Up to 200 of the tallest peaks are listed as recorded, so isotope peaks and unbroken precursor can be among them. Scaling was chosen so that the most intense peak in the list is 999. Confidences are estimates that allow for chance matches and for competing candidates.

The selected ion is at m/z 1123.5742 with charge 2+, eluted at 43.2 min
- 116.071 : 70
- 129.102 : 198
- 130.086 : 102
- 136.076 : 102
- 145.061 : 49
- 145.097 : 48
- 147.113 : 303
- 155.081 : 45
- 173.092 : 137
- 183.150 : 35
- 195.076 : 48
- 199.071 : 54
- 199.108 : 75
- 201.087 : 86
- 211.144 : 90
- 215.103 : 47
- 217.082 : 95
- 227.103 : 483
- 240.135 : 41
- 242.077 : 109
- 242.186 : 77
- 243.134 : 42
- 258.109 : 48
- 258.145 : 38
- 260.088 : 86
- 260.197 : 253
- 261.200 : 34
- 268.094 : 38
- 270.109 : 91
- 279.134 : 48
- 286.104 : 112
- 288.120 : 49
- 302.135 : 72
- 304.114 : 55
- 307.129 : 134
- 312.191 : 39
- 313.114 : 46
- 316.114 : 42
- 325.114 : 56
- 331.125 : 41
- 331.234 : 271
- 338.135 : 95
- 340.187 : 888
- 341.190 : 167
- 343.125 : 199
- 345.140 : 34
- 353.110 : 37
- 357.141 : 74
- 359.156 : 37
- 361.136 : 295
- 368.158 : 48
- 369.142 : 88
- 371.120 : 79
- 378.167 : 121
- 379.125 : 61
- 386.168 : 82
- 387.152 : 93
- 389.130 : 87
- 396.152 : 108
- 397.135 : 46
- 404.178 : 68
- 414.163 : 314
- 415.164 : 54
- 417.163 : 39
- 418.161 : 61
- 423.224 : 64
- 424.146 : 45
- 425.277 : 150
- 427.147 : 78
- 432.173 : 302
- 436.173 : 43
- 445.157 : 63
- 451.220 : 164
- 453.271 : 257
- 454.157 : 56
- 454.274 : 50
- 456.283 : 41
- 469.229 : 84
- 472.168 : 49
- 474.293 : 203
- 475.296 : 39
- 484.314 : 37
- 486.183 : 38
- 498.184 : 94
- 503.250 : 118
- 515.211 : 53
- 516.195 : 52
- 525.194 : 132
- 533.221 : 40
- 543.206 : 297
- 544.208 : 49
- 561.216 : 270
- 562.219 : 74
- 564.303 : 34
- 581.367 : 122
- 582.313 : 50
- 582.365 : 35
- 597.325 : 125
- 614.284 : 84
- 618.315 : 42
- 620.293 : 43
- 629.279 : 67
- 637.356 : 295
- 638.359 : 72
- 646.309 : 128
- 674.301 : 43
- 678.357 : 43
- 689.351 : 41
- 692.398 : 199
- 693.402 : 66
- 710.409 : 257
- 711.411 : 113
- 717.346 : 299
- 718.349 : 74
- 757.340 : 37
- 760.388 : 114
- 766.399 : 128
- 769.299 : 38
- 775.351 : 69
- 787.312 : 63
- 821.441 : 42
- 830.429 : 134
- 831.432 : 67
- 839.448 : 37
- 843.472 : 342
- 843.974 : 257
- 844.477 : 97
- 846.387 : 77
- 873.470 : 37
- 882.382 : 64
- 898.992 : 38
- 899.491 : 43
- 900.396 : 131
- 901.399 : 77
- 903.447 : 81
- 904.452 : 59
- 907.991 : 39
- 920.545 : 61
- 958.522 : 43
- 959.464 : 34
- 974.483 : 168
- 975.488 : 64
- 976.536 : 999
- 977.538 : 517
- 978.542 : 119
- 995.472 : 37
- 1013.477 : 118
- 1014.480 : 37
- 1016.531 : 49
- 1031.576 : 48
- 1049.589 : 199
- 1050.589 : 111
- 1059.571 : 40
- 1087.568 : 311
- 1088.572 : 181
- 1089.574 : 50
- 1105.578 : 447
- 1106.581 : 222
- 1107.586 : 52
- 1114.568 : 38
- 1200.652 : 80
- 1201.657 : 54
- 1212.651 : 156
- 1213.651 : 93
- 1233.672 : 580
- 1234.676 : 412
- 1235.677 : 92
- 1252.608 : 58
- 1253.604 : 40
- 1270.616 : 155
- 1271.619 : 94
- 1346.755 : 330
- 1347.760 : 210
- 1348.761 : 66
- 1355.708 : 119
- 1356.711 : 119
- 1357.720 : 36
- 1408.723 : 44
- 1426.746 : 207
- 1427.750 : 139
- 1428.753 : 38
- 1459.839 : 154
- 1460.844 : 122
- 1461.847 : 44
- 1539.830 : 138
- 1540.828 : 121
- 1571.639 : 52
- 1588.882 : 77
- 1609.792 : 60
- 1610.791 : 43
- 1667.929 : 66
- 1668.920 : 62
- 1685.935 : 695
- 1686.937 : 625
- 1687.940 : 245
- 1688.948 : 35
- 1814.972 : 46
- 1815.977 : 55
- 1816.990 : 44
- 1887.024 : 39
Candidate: GSDTAEPELIKEPLEYE[Methyl]AIK 0.90
Modified residues: methylation on E17; Chemical formula: C100H160N22O36; Precursor error: -1.2 ppm; Share of listed intensity explained: 74%; Source protein: succinate dehydrogenase (sdhA, A0A0S3UKA6); Residues: 633-652; Organism: Prevotella intermedia; Stretches of unproven order: G1-S2, P13-L14
Labelled peaks:
y1-18	129.102
y1-17	130.086
imm Y	136.076
b2	145.061
internal-TA-28	145.097
y1	147.113
internal-TA-18	155.081
internal-TA	173.092
internal-PL-28	183.150
internal-DT-18	199.071
internal-EP-28	199.108
internal-AE	201.087
internal-PL	211.144
internal-E[Methyl]A	215.103
internal-DT	217.082
internal-EP	227.103
internal-KE-18	240.135
b3-18	242.077
y2-18	242.186
internal-EL	243.134
internal-KE	258.145
b3	260.088
y2	260.197
y2 13C	261.200
internal-DTA-18	270.109
internal-YE[Methyl]-28	279.134
internal-SDT-18	286.104
internal-DTA	288.120
internal-TAE	302.135
internal-SDT	304.114
internal-YE[Methyl]	307.129
y3	331.234
internal-PEL	340.187
internal-PEL 13C	341.190
b4-18	343.125
b4	361.136
internal-YE[Methyl]A	378.167
a5	404.178
b5-18	414.163
b5-18 13C	415.164
internal-DTAE	417.163
internal-EYE[Methyl]-18	418.161
b5	432.173
internal-EYE[Methyl]	436.173
internal-PELI	453.271
internal-PELI 13C	454.274
y4-18	456.283
internal-EPEL	469.229
y4	474.293
y4 13C	475.296
internal-ELIK	484.314
internal-PLEY	503.250
a6	533.221
b6-18	543.206
b6-18 13C	544.208
b6	561.216
b6 13C	562.219
internal-PELIK	581.367
internal-PELIK 13C	582.365
y5	637.356
y5 13C	638.359
internal-PLEYE[Methyl]	646.309
internal-PELIKE	710.409
internal-PELIKE 13C	711.411
internal-PLEYE[Methyl]A	717.346
internal-PLEYE[Methyl]A 13C	718.349
y6	766.399
b8-18	769.299
b8	787.312
y14^2+	843.472
y14^2+ 13C	843.974
y14^2+ 13C2	844.477
b9-18	882.382
y15-18^2+	898.992
y15-18^2+ 13C	899.491
b9	900.396
b9 13C	901.399
y15^2+	907.991
y8-18	958.522
y8	976.536
y8 13C	977.538
y8 13C2	978.542
b10-18	995.472
b10	1013.477
b10 13C	1014.480
y9-18	1087.568
y9-18 13C	1088.572
y9-18 13C2	1089.574
y9	1105.578
y9 13C	1106.581
y9 13C2	1107.586
parent-18^2+	1114.568
y10	1233.672
y10 13C	1234.676
y10 13C2	1235.677
b12-18	1252.608
b12-18 13C	1253.604
b12	1270.616
b12 13C	1271.619
y11	1346.755
y11 13C	1347.760
y11 13C2	1348.761
y12	1459.839
y12 13C	1460.844
y12 13C2	1461.847
y13	1588.882
b15	1609.792
b15 13C	1610.791
y14-18	1667.929
y14-18 13C	1668.920
y14	1685.935
y14 13C	1686.937
y14 13C2	1687.940
y14 13C3	1688.948
y15	1814.972
y15 13C	1815.977
y15 13C2	1816.990

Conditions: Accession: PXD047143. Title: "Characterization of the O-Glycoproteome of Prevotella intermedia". The material is from Prevotella intermedia ATCC 25611 = DSM 20706. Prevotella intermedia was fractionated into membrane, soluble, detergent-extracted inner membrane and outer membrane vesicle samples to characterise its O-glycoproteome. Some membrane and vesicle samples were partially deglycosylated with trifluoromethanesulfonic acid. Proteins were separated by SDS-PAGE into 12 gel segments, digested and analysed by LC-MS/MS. Sample conditions: strain: ATCC 25611. The protease here was trypsin. MS used: Orbitrap Fusion Lumos.